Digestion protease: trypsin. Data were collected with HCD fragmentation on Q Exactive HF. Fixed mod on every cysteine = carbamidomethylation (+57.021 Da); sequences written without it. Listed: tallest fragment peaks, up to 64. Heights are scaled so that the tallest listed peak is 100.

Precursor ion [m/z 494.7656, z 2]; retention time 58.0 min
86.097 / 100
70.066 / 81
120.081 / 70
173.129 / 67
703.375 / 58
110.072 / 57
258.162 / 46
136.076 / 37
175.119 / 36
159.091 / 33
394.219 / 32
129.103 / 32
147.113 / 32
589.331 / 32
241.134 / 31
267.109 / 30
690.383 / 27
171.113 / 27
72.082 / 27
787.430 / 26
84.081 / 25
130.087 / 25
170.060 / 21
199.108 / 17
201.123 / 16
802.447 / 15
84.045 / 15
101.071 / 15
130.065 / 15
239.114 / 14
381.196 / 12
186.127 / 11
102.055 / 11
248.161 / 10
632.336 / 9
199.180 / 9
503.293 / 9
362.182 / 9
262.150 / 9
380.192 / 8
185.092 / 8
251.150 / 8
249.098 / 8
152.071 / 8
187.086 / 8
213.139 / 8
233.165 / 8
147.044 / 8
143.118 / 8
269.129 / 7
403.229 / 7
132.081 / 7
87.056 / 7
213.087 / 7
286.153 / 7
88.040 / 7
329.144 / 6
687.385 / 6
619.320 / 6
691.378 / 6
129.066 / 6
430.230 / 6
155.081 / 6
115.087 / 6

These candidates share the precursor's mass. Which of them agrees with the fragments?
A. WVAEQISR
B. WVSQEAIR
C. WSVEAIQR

Option A. b and y ions matched: 7 for A, 4 for B and 2 for C.

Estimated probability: 0.99
Explained peaks: 72.082 -> imm(V), 84.045 -> imm(E-H2O), 86.097 -> imm(L/I), 101.071 -> imm(Q), 102.055 -> imm(E), 159.091 -> imm(W), 175.119 -> y1, 258.162 -> a2, 262.150 -> y2, 286.153 -> b2, 329.144 -> AEQ internal, 503.293 -> y4, 632.336 -> y5, 703.375 -> y6, 802.447 -> y7